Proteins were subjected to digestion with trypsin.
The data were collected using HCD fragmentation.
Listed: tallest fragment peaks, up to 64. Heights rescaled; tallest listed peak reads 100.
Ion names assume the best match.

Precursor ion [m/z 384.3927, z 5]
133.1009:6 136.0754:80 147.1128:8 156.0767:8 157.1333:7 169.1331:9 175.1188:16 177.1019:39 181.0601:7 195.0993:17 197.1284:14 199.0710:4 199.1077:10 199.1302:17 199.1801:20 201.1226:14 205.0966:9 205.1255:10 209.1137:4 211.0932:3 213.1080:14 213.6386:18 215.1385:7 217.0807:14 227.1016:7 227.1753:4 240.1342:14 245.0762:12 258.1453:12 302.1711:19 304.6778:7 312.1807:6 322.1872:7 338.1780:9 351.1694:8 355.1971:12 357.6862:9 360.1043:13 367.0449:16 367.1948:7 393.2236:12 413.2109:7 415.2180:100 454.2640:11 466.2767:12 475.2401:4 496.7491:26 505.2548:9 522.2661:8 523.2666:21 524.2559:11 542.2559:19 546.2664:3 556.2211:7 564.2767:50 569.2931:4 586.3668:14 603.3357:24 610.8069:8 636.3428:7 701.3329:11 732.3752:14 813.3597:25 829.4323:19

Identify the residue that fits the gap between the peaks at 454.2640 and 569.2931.
Gap: 115.0291 | Match: aspartate (D) | Residue mass: 115.0269

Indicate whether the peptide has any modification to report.
No, nothing to report.

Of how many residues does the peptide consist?
It contains 15 residues.

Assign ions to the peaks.
147.1128 = y1 +K, 466.2767 = y3 +YR, 603.3357 = y4 +H, 302.1711 = y4++, 732.3752 = y5 +E, 829.4323 = y6 +P, 415.2180 = y6++, 496.7491 = y7++ +Y, 610.8069 = y9++ +DL, 258.1453 = b2 +KE, 355.1971 = b3 +P, 454.2640 = b4 +V, 569.2931 = b5 +D, 813.3597 = b7 +ED, 357.6862 = y5-H2O++, 240.1342 = b2-H2O, 169.1331 = internal PV-CO, 197.1284 = internal PV, 199.1077 = internal EP-CO, 217.0807 = internal DE-CO, 227.1016 = internal EP, 245.0762 = internal DE, 360.1043 = internal DED, 556.2211 = internal PVDED, 136.0754 = Y immonium

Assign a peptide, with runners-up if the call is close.
KEPVDEDLYPEHYRK 0.99

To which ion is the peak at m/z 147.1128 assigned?
The ion at m/z 147.1128 is y1, corresponding to the last residue (K), charge 1+.

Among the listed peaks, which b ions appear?
b2, b3, b4, b5 and b7.

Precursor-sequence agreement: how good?
The mass error is +0.1 ppm, as the calculated m/z is 384.3926.